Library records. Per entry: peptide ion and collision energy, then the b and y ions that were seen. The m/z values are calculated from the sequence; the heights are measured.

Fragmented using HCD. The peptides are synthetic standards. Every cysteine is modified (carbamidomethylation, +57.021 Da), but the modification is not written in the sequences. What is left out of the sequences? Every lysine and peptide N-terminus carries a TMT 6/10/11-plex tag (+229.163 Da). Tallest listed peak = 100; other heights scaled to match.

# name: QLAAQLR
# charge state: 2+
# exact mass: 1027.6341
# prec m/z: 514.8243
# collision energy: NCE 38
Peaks
741.446   60 <b5>
671.420   40 <y6>
613.387   63 <b4>
558.336   30 <y5>
542.350   68 <b3>
487.299   13 <y4>
471.313   40 <b2>
416.262   4 <y3>
358.229   56 <b1>
288.203   6 <y2>
175.119   100 <y1>

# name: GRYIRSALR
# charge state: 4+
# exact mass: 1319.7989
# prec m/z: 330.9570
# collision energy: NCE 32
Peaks
719.440   2 <b4>
517.815   6 <y8++>
517.309   7 <b7++>
481.790   6 <b6++>
446.272   86 <y4>
443.293   2 <b2>
439.764   67 <y7++>
360.224   24 <b4++>
359.240   55 <y3>
358.232   70 <y6++>
345.545   8 <y8+++>
345.208   16 <b7+++>
321.529   13 <b6+++>
303.682   24 <b3++>
301.690   22 <y5++>
292.519   34 <b5+++>
288.203   76 <y2>
287.192   21 <b1>
222.150   55 <b2++>
180.124   1 <y3++>
175.119   100 <y1>

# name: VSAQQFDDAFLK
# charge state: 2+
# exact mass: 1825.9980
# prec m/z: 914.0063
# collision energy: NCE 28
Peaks
1498.774   31 <y11>
1451.737   18 <b11>
1411.742   9 <y10>
1340.705   12 <y9>
1338.653   17 <b10>
1212.646   17 <y8>
1191.584   14 <b9>
1120.547   64 <b8>
1084.588   23 <y7>
1005.520   45 <b7>
937.519   18 <y6>
890.493   17 <b6>
822.492   55 <y5>
743.425   30 <b5>
707.465   100 <y4>
636.428   20 <y3>
615.366   33 <b4>
489.360   36 <y2>
487.308   34 <b3>
416.271   32 <b2>
376.276   73 <y1>
329.239   77 <b1>

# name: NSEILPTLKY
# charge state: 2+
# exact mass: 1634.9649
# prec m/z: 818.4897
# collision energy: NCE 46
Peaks
963.608   1 <y6>
850.524   9 <y5>
786.456   11 <b5>
753.471   2 <y4>
673.372   31 <b4>
652.423   5 <y3>
560.288   100 <b3>
539.339   12 <y2>
431.245   21 <b2>
344.213   20 <b1>

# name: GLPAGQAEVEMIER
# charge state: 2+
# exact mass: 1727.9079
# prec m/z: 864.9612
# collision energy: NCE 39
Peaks
1554.803   4 <b13>
1442.731   4 <y13>
1329.647   66 <y12>
1312.677   8 <b11>
1232.594   10 <y11>
1181.636   11 <b10>
1161.557   13 <y10>
1104.535   3 <y9>
1052.594   5 <b9>
976.477   11 <y8>
953.525   19 <b8>
905.440   6 <y7>
824.483   10 <b7>
776.397   18 <y6>
753.446   17 <b6>
677.329   5 <y5>
665.327   2 <y12++>
625.387   8 <b5>
568.366   15 <b4>
548.286   27 <y4>
497.328   4 <b3>
417.246   5 <y3>
400.276   87 <b2>
304.162   6 <y2>
287.192   100 <b1>
175.119   44 <y1>

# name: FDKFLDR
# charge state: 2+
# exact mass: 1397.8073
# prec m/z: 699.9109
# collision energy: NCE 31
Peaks
1224.703   88 <b6>
1022.583   6 <y6>
996.592   2 <b4>
907.556   30 <y5>
849.523   3 <b3>
612.855   61 <b6++>
555.342   3 <b5++>
550.298   3 <y4>
511.795   3 <y6++>
498.800   1 <b4++>
492.266   32 <b2>
454.282   53 <y5++>
403.230   2 <y3>
377.239   5 <b1>
290.146   3 <y2>
175.119   100 <y1>

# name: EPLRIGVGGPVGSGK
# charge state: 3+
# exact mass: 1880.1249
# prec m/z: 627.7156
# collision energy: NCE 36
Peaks
1156.689   3 <y11>
1108.668   5 <b9>
1043.605   6 <y10>
887.515   17 <y8>
830.493   11 <y7>
773.472   19 <y6>
761.967   100 <y14++>
753.435   8 <b14++>
725.451   7 <b4>
724.925   5 <b13++>
681.409   9 <b12++>
676.419   19 <y5>
656.899   2 <y12++>
652.898   10 <b11++>
603.364   18 <b10++>
577.351   91 <y4>
569.350   6 <b3>
554.837   15 <b9++>
526.327   9 <b8++>
520.329   24 <y3>
497.816   4 <b7++>
456.266   3 <b2>
448.282   4 <b6++>
433.297   26 <y2>
415.750   4 <y7++>
387.240   13 <y6++>
376.276   8 <y1>
363.229   16 <b4++>
359.213   69 <b1>

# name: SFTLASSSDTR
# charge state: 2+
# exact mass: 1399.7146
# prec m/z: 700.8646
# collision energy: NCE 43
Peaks
1226.610   1 <b10>
1125.562   2 <b9>
1084.527   1 <y10>
937.458   1 <y9>
836.472   3 <b6>
749.440   7 <b5>
723.327   2 <y7>
678.402   12 <b4>
652.290   1 <y6>
565.318   19 <b3>
464.271   11 <b2>
317.202   17 <b1>
276.167   100 <y2>
175.119   20 <y1>

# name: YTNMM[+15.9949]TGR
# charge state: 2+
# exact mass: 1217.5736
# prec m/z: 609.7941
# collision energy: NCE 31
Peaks
1044.469   49 <b7>
987.448   41 <b6>
886.400   69 <b5>
826.355   71 <y7>
739.365   94 <b4>
725.307   33 <y6>
608.324   100 <b3>
494.281   29 <b2>
393.234   86 <b1>
333.188   18 <y3>
232.140   27 <y2>
175.119   80 <y1>